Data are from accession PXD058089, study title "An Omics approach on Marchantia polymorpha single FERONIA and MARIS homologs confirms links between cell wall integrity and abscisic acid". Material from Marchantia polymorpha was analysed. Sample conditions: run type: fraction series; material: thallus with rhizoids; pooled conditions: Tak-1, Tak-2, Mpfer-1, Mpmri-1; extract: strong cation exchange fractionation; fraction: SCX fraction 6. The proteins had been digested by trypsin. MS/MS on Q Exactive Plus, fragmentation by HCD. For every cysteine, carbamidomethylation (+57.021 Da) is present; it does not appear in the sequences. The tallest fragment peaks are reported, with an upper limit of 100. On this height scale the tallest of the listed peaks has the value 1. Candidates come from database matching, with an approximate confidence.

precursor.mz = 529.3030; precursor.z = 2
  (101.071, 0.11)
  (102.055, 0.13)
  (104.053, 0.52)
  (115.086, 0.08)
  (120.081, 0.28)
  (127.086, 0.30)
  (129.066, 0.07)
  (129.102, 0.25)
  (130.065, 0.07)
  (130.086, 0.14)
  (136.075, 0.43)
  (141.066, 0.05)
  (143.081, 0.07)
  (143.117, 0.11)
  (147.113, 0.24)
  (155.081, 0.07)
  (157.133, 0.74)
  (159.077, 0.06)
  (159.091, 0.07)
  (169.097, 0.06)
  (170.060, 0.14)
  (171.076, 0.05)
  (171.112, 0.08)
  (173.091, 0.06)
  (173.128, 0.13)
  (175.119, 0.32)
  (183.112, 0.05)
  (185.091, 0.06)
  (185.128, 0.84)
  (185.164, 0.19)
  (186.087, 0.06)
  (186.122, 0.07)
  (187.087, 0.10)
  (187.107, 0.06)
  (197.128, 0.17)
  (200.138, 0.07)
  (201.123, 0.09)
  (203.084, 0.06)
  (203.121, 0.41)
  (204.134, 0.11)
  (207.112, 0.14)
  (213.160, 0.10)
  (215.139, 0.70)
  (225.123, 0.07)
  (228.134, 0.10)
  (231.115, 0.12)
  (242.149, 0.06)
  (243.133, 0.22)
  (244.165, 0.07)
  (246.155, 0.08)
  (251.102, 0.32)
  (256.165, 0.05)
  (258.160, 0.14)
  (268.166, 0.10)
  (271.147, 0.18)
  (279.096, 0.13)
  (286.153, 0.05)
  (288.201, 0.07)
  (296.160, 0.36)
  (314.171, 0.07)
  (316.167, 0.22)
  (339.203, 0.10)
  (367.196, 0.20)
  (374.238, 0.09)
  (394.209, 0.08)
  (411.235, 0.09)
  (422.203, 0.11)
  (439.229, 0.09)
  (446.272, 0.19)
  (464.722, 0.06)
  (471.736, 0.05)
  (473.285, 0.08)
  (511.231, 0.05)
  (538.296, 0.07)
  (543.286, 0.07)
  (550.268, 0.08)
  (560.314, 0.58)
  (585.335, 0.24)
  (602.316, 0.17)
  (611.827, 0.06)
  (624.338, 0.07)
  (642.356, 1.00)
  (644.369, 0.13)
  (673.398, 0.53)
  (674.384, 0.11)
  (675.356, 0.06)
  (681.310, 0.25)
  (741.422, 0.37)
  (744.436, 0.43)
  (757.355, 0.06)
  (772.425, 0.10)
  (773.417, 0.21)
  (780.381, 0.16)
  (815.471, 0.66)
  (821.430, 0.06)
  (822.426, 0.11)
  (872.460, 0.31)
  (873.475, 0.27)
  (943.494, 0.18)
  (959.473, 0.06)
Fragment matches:
- y1 +R, 175.119
- y2 +I, 288.201
- y4 +GT, 446.272
- y5 +N, 560.314
- y6 +L, 673.398
- y7 +A, 744.436
- y8 +A, 815.471
- b2 +EL, 243.133
- b3 +A, 314.171
- y5-NH3, 543.286
- b2-H2O, 225.123
- b3-H2O, 296.160
- b4-H2O, 367.196
- a1, 102.055
- a2, 215.139
- int LAA, 256.165
Shortlist:
#1 ELAALNGTIR - 0.99
Calculated monoisotopic mass: 1056.5928 Da | Backbone bonds with an ion: 7 of 9 | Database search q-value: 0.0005 | Order taken from the database: E1-L2, G7-T8